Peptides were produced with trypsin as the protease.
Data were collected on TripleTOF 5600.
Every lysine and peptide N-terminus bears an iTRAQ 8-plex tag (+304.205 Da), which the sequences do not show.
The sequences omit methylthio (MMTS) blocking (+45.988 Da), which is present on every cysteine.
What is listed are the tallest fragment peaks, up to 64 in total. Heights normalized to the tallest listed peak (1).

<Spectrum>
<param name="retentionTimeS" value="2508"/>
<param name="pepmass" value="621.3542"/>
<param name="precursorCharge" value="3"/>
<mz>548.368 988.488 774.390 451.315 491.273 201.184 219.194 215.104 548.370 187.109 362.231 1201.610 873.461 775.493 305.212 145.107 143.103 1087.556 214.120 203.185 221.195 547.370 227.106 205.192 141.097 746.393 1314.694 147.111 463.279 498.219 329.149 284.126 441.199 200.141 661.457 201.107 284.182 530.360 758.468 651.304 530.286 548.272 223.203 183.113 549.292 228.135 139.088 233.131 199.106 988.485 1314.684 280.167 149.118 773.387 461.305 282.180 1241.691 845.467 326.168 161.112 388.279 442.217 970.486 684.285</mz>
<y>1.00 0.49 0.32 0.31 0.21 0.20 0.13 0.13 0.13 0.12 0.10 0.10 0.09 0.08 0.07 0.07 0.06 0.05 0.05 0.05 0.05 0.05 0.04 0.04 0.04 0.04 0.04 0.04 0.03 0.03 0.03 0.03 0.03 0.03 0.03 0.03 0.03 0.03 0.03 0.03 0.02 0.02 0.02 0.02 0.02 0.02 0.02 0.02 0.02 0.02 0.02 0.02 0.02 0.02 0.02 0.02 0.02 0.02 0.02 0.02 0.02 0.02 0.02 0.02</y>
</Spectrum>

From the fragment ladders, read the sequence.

Given a precursor m/z of 621.3542 and a charge of 3+, the neutral mass equals 1861.041 Da.

y ions, from the C-terminus, starting at water plus a proton (19.018):
y1 451.315: +432.297 = K(+304.21)
y2 548.370: +97.055 = P
y3 661.457: +113.087 = L/I
y4 775.493: +114.036 = N
Whole peptide (MH+) minus the last y ion: 1086.56 = a gap, left open

b-ion series, N-terminus onward, starting at 1.007 (a proton):
b1 362.231: +361.224 = G with the terminal +304.21
b2 491.273: +129.042 = E
b ion 774.390: +283.117 = a gap consistent with P + W
b ion 873.461: +99.071 = V
b ion 988.488: +115.027 = D
b ion 1087.556: +99.068 = V
b ion 1201.610: +114.054 = N
b ion 1314.684: +113.074 = L/I
MH+ minus water minus the last b ion: 529.35 = a gap consistent with K(+304.21) + P

Reading, N- to C-terminus: GE[283.117]VDVNLPK (unresolved stretches are given as masses). Mass does not tell L from I, so L stands for either.

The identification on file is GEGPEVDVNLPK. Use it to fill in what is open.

The gap of 283.117 is GPE, calculated 283.117.
The peptide's calculated mass is 1861.041 Da.

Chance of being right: 99%
Matched peaks: internal VD-CO 187.109; internal VN 214.120; internal VD 215.104; internal NL 228.135; internal EGP 284.126; whole tag 305.212; internal PEV 326.168; b1 362.231; internal PEVD 441.199; y1 451.315; a2 463.279; b2 491.273; b3-H2O 530.286; y2-H2O 530.360; y2 548.370; y3 661.457; a5 746.393; y4-NH3 758.468; b5 774.390; y4 775.493; a6 845.467; b6 873.461; b7-H2O 970.486; b7 988.488; b8 1087.556; b9 1201.610; b10 1314.684